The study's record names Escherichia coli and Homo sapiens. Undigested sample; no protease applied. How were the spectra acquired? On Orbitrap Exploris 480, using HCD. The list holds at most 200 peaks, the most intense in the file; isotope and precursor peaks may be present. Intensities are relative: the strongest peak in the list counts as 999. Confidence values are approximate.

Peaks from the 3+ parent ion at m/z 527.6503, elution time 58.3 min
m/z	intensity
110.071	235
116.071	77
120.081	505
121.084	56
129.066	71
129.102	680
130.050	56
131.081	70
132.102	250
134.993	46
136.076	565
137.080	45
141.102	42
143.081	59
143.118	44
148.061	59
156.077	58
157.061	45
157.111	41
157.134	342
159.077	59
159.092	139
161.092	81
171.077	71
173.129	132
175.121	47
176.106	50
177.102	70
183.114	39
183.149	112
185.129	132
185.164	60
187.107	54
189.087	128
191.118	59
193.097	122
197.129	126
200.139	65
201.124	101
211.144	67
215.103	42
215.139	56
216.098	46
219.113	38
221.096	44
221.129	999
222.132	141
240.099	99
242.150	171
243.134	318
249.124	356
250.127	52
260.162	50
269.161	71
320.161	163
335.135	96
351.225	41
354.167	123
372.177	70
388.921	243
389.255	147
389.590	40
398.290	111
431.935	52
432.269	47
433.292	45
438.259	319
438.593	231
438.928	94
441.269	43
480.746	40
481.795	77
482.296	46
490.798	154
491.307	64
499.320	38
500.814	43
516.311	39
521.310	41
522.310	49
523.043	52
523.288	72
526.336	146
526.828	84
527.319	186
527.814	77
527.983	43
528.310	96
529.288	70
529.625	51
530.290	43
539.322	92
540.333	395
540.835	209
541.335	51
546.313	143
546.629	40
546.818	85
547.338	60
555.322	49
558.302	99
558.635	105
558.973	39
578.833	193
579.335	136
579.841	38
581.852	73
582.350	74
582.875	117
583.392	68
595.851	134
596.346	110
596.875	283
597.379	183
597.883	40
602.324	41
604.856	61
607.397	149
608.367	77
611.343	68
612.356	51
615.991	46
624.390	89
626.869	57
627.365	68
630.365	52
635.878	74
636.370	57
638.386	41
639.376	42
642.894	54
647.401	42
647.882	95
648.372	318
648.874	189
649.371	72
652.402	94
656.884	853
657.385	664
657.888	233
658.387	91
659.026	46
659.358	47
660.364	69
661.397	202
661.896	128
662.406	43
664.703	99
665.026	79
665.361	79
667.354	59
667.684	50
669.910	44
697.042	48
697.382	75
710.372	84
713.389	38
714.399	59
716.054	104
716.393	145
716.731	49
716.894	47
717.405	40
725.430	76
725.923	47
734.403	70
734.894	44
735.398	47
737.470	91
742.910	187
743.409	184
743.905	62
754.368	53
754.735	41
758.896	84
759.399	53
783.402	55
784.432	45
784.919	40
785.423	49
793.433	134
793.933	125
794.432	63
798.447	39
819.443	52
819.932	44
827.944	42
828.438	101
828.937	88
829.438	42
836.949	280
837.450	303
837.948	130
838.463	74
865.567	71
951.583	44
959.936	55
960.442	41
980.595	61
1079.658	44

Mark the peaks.
y1 +L at 132.102 | y2 +Q at 260.162 | b3 +RLK at 398.290 | b5 +PE at 624.390 | b6 +I at 737.470 | b7 +K at 865.567 | b7++ at 433.292 | b8 +D at 980.595 | b8++ at 490.798 | b9 +V at 1079.658 | b9++ at 540.333 | b10++ +I at 596.875 | b11++ +E at 661.397 | b12++ +Q at 725.430 | y2-H2O at 242.150 | y2-NH3 at 243.134 | y3-NH3 at 372.177 | b8-H2O++ at 481.795 | b11-H2O++ at 652.402 | b8-H2O++ iso1 at 482.296 | b9++ iso1 at 540.835 | b9++ iso2 at 541.335 | b10++ iso1 at 597.379 | b10++ iso2 at 597.883 | b11++ iso1 at 661.896

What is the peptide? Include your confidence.
RLKPEIKDVIEQL
Confidence: firm
Other contenders: none found

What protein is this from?
Proteasome activator complex subunit 1 (PSME1, Q06323, Homo sapiens), residues 116 to 128.

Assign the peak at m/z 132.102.
Peak m/z 132.102 -> y1: the last residue (L), charge 1+.